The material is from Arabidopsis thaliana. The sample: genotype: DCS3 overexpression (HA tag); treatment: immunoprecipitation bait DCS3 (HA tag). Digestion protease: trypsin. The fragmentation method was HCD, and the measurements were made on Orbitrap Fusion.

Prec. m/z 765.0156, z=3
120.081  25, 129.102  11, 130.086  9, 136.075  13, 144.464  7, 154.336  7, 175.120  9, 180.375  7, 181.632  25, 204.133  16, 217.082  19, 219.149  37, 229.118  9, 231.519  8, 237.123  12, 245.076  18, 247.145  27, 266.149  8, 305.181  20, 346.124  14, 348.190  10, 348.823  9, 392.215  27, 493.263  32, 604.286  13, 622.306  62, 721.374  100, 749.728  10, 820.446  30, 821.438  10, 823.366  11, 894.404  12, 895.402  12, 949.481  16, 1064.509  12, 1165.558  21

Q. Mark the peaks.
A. 204.133 -> y2 +GK | 305.181 -> y3 +T | 392.215 -> y4 +S | 493.263 -> y5 +T | 622.306 -> y6 +E | 721.374 -> y7 +V | 820.446 -> y8 +V | 949.481 -> y9 +E | 1064.509 -> y10 +D | 1165.558 -> y11 +T | 247.145 -> b2 +VF | 348.190 -> b3 +T | 129.102 -> y1-H2O | 130.086 -> y1-NH3 | 604.286 -> y6-H2O | 823.366 -> b7-H2O | 894.404 -> b8-H2O | 219.149 -> a2 | 217.082 -> internal SE | 229.118 -> internal EV | 245.076 -> internal DE | 346.124 -> internal ETD | 120.081 -> Imm-F | 136.075 -> Imm-Y | 895.402 -> b8-H2O+i

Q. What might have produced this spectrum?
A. VFTYDNTASETDEVVETSTGK [high]

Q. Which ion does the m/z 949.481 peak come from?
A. m/z 949.481 corresponds to y9, i.e. the last 9 residues (EVVETSTGK), charge 1+.

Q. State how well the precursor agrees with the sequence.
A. Theory gives m/z 765.0167; the error is then -1.4 ppm.

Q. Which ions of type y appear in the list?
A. y2, y3, y4, y5, y6, y7, y8, y9, y10 and y11.